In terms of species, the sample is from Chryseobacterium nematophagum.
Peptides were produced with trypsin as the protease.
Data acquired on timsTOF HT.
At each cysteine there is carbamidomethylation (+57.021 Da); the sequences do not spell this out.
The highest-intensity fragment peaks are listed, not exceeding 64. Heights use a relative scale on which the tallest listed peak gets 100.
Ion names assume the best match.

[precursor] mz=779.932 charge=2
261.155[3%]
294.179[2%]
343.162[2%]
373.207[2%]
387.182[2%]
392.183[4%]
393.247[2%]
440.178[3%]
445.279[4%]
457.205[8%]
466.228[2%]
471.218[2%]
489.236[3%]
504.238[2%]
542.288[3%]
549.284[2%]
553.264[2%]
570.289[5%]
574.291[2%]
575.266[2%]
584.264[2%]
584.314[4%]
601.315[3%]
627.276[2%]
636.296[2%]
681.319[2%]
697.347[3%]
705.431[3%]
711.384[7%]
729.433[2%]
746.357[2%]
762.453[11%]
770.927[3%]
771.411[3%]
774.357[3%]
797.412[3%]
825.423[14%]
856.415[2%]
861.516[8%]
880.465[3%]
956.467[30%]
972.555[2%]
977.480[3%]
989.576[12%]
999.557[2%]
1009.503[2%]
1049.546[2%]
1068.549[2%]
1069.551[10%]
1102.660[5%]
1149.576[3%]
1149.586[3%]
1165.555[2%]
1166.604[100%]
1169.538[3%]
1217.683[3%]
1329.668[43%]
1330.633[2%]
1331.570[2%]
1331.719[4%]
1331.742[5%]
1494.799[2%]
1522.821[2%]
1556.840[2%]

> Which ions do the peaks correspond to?
261.155 (y2 +NK); 445.279 (y4 +AL); 705.431 (y6 +FI); 762.453 (y7 +G); 861.516 (y8 +V); 989.576 (y9 +Q); 1102.660 (y10 +I); 1217.683 (y11 +D); 1331.742 (y12 +N); 457.205 (b4); 570.289 (b5 +I); 797.412 (b7 +QV); 972.555 (y9-NH3); 440.178 (b4-NH3); 553.264 (b5-NH3); 681.319 (b6-NH3); 770.927 (parent-H2O++); 771.411 (parent-NH3++); 343.162 (int. LND); 471.218 (int. NDIQ)

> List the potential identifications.
NLNDIQVGFIALNK
Reliability: firm
Likely co-fragmented peptide: EVYPIMNGNFVFK (2+, m/z 779.39): 294.179 (y2); 392.183 (b3); 393.247 (y3); 489.236 (b4); 711.384 (y6); 825.423 (y7); 956.467 (y8); 1069.551 (y9); 1166.604 (y10); 1329.668 (y11)